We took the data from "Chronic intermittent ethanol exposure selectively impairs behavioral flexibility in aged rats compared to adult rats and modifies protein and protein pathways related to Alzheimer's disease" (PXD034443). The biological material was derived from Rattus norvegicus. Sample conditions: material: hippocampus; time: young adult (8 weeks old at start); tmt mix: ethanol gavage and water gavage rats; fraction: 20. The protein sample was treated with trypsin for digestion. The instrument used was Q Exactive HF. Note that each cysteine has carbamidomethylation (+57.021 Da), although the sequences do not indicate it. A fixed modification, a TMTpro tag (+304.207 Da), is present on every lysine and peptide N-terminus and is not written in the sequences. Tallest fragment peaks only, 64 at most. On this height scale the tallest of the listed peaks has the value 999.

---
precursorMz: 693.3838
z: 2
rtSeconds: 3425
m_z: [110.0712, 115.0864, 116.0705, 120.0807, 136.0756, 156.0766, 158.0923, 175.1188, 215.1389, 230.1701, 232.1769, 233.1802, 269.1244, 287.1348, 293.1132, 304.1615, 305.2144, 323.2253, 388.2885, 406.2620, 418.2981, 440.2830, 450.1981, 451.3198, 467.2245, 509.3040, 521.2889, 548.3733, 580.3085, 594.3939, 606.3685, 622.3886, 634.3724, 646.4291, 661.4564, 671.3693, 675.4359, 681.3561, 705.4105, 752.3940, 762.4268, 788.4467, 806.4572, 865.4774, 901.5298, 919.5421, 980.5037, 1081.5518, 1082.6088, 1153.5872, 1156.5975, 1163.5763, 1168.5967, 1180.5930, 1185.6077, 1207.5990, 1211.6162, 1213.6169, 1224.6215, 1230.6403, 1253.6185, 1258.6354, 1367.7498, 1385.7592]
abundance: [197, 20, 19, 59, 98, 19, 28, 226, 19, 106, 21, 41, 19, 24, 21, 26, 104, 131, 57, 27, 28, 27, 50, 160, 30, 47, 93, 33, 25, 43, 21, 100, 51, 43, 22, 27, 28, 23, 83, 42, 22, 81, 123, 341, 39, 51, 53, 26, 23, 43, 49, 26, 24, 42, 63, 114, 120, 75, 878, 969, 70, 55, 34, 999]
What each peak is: 136.08 [imm Y]; 158.09 [y1-NH3]; 175.12 [y1]; 287.13 [y2-NH3]; 304.16 [y2]; 305.21 [cleaved tag]; 406.26 [b1]; 450.20 [y3-NH3]; 467.22 [y3]; 521.29 [b2]; 580.31 [y4]; 634.37 [b3]; 681.36 [y5]; 705.41 [b4]; 752.39 [y6]; 788.45 [b5-H2O]; 806.46 [b5]; 865.48 [y7]; 901.53 [b6-H2O]; 919.54 [b6]; 980.50 [y8]; 1082.61 [b7]; 1385.76 [parent]
Leading candidate: TDLATIYER, almost certain, 99%
PTMs: only the fixed ones | Chemical formula: C55[13C]7H101N13[15N]2O20 | Theoretical neutral mass: 1384.7523 Da | Precursor mass error: +0.5 ppm | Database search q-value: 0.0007 | Precursor neutral mass: 1384.753 Da | Peptide ends: one end was not made by the enzyme | Stretches of unproven order: none